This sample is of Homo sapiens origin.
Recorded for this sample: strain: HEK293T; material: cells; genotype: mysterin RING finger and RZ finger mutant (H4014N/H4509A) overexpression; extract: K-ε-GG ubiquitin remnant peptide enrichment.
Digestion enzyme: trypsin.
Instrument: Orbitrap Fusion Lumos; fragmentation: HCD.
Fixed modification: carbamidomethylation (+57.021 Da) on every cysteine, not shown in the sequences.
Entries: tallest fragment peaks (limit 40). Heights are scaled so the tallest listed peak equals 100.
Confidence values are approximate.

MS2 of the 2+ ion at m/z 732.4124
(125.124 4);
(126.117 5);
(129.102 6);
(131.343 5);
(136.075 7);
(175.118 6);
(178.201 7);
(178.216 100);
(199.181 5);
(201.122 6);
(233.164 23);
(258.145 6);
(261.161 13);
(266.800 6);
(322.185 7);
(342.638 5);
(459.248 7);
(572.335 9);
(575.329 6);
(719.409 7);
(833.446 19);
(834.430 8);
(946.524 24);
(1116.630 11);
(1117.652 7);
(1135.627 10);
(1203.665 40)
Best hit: FLSGIINFIHFR
ID confidence: 0.99
Modified residues: none
Calculated monoisotopic mass: 1462.8085 Da
Precursor mass error: +1.2 ppm
From protein: Kinetochore protein Nuf2 (NUF2, Q9BZD4)
Species: Homo sapiens
Measured neutral mass: 1462.810 Da
Order not shown by the fragments: F1-L2, G4-I5
Assigned peaks:
- 1203.665: y10
- 946.524: y7
- 233.164: a2
- 833.446: y6
- 261.161: b2
- 1116.630: y9
- 572.335: y4
- 459.248: y3
- 322.185: y2
- 719.409: y5
- 201.122: internal-LS
- 175.118: y1
- 258.145: internal-LSG